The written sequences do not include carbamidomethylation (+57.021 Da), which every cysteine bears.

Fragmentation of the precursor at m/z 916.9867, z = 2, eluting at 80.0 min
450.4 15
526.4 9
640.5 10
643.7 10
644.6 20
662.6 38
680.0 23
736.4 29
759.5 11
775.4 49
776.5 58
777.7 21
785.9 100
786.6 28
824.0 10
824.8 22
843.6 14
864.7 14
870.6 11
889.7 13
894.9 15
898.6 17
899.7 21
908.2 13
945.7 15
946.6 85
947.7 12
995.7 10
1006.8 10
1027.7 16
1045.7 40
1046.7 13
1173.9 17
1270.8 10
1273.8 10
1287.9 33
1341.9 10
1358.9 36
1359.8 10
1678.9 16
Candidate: FDVIANQVGINPDR(+10)EK(+8)
Probability correct: 0.99
Other possibilities: n/a
PTMs: a heavy SILAC label on R14 and a heavy SILAC label on K16; Chemical formula: C67[13C]12H127N17[15N]6O26; Monoisotopic mass: 1831.9547 Da; Precursor error: +2.2 ppm; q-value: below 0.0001; Measured neutral mass: 1831.959 Da
Identified fragments: 450.4: y(3), 644.6: y(11)^2+, 662.6: y(5), 680.0: y(12)^2+, 759.5: y(6)-17, 775.4: b(14)^2+, 776.5: y(6), 777.7: y(6) iso1, 785.9: y(14)^2+, 843.6: y(15)^2+, 870.6: b(8)-17, 889.7: y(7), 908.2: precursor-18^2+, 946.6: y(8), 947.7: y(8) iso1, 1027.7: y(9)-18, 1045.7: y(9), 1046.7: y(9) iso1, 1173.9: y(10), 1270.8: y(11)-17, 1287.9: y(11), 1358.9: y(12), 1359.8: y(12) iso1, 1678.9: b(15)

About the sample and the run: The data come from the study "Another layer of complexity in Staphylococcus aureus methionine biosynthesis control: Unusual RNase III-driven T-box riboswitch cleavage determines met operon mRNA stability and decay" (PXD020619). Organism of origin: Staphylococcus aureus subsp. aureus str. Newman. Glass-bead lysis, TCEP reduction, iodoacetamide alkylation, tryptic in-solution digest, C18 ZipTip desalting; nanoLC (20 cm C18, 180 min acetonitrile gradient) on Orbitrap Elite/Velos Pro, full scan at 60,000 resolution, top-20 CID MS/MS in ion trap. Digestion was done with trypsin. The spectra were recorded with CID fragmentation. MS2 resolution: low (0.5 m/z tolerance).